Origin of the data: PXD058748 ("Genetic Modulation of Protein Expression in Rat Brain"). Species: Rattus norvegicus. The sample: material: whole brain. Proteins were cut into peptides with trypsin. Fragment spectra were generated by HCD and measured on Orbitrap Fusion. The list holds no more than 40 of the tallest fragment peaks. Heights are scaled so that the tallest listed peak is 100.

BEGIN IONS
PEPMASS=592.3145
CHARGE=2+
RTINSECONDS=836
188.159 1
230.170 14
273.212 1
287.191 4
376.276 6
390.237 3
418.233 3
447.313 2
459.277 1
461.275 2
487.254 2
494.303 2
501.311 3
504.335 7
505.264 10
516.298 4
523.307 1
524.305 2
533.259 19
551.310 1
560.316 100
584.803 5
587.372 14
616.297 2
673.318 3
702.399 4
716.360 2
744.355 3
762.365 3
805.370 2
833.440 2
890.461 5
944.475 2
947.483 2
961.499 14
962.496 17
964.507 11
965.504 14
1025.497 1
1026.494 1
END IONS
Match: [TMT6plex]-GMDM[Oxidation]GAK[TMT6plex] (99%)
Molecular formula: C43[13C]8H88N10[15N]2O15S2
Calculated monoisotopic mass: 1182.6143 Da
Error: +0.2 ppm
Intensity explained: 66%
Source protein: Prolow-density lipoprotein receptor-related protein 1 (Lrp1, G3V928)
Residues: 541-547
Organism: Rattus norvegicus
Order taken from the database: none
Peaks accounted for:
- 230.170: cleaved tag
- 287.191: b1
- 376.276: y1
- 390.237: a2
- 418.233: b2
- 447.313: y2
- 504.335: y3
- 505.264: a3
- 533.259: b3
- 560.316: p-CH4SO++
- 587.372: y4-CH4SO
- 616.297: b4-CH4SO
- 673.318: b5-CH4SO
- 702.399: y5-CH4SO
- 744.355: b6-CH4SO
- 833.440: y6-CH4SO